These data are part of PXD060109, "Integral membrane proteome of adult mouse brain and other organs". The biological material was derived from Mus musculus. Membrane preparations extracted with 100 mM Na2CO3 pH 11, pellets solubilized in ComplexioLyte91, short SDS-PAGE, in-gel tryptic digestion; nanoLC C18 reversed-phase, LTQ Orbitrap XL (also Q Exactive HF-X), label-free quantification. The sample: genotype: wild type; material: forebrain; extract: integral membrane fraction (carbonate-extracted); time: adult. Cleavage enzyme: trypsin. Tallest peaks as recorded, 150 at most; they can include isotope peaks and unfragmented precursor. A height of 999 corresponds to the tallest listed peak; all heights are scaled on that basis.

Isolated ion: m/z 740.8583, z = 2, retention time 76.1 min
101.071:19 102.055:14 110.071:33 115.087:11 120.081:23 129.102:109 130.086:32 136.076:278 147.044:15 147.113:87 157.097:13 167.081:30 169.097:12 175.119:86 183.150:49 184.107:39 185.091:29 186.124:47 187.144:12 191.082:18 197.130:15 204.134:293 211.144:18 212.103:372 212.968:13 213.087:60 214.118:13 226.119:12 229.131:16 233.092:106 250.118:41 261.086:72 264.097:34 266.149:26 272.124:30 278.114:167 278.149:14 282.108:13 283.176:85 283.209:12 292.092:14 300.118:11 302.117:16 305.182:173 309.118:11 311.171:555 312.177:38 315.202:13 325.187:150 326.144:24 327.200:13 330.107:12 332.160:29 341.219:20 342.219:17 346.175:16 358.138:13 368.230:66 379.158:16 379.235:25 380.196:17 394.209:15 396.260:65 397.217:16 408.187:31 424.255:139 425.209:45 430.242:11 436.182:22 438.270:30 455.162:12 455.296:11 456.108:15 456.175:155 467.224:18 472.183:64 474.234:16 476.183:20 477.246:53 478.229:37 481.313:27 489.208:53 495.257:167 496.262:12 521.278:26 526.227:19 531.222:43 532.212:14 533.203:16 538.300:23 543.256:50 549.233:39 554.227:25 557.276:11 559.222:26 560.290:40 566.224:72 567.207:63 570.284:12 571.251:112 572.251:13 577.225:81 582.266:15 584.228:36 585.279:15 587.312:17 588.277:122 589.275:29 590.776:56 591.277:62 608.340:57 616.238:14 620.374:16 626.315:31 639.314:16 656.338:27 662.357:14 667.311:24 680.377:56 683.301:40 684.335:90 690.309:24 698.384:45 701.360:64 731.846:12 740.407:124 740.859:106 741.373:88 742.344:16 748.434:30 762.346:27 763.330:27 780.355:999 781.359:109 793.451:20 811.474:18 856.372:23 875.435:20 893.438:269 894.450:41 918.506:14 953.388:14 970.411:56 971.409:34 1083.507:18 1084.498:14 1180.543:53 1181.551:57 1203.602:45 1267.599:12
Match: YNPNVLPVQC[Trioxidation]TGK
Assignment confidence: 90%
Lower-ranked matches: none in contention
Mods: trioxidation on C10; Calculated monoisotopic mass: 1479.7028 Da; Precursor mass error: -0.5 ppm; Intensity explained: 64%; Bond coverage: 10 of 12; From protein: Sodium/potassium-transporting ATPase subunit beta-1 (Atp1b1, P14094); Protein positions: 205-217; Organism: Mus musculus; Measured neutral mass: 1479.702 Da
Peaks accounted for:
147.11,y1 +K
204.13,y2 +G
305.18,y3 +T
456.18,y4 +C[Trioxidation]
584.23,y5 +Q
683.30,y6 +V
780.36,y7 +P
893.44,y8 +L
1203.60,y11 +PNV
278.11,b2 +YN
489.21,b4 +PN
588.28,b5 +V
701.36,b6 +L
129.10,y1-H2O
130.09,y1-NH3
186.12,y2-H2O
566.22,y5-H2O
567.21,y5-NH3
762.35,y7-H2O
763.33,y7-NH3
875.44,y8-H2O
261.09,b2-NH3
358.14,b3-NH3
472.18,b4-NH3
571.25,b5-NH3
684.34,b6-NH3
250.12,a2
731.85,parent-H2O++
740.86,parent++
183.15,internal-LP-CO
184.11,internal-NP-CO
197.13,internal-PV
211.14,internal-LP
212.10,internal-NP
214.12,internal-NV
311.17,internal-PNV
325.19,internal-PVQ
326.14,internal-NPN
327.20,internal-NVL
424.26,internal-PNVL
438.27,internal-LPVQ
476.18,internal-PVQC[Trioxidation]
577.23,internal-PVQC[Trioxidation]T
620.37,internal-PNVLPV
101.07,imm Q
136.08,imm Y
312.18,internal-PNV iso1
572.25,b5-NH3 iso1
589.28,b5 iso1
781.36,y7 iso1